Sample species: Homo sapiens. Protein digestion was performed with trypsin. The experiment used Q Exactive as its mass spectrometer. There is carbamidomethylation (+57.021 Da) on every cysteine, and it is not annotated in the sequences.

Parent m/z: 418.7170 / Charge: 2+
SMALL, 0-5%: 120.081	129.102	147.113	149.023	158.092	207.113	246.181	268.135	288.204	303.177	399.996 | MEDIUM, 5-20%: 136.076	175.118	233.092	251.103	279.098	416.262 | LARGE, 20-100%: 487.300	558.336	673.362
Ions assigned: {"immonium Y": 136.076, "y1-NH3": 158.092, "y1": 175.118, "a2": 251.103, "b2": 279.098, "y2": 288.204, "y3": 416.262, "y4": 487.300, "y5": 558.336, "y6": 673.362}
Best candidate: YDAAQLR, 99%
Calculated monoisotopic mass: 835.4188 Da; Error: +0.8 ppm; Bonds covered: 6 of 6; Neutral mass: 835.419 Da